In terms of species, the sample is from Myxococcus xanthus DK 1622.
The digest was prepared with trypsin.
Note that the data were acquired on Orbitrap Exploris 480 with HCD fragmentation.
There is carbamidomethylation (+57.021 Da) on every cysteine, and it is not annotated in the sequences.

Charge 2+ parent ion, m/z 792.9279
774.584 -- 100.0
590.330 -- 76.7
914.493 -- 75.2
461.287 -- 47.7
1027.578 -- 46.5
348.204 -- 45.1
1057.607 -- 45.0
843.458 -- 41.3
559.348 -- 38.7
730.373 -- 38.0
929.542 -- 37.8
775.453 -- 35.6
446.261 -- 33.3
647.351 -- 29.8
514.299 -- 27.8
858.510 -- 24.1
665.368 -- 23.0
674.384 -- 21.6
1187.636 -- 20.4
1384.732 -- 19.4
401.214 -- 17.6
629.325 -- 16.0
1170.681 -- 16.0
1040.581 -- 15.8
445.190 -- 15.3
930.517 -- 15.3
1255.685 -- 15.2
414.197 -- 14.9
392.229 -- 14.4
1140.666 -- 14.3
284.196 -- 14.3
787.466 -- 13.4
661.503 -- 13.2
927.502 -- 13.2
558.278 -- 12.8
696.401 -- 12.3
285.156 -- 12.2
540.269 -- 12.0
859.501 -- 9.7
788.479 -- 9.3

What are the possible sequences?
1) TVEDLLALTDLPER [99%]

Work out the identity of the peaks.
401.214 is y3, 445.190 is b4, 514.299 is y4, 540.269 is b5-H2O, 558.278 is b5, 629.325 is y5, 730.373 is y6, 843.458 is y7, 914.493 is y8, 1027.578 is y9, 1140.666 is y10, 1255.685 is y11, 1384.732 is y12
Probable second peptide in the scan: VGQEIQAAIGDLLTR (2+, m/z 792.44): 285.156 is b3, 414.197 is b4, 674.384 is y6, 787.466 is y7, 858.510 is y8, 929.542 is y9, 1057.607 is y10, 1170.681 is y11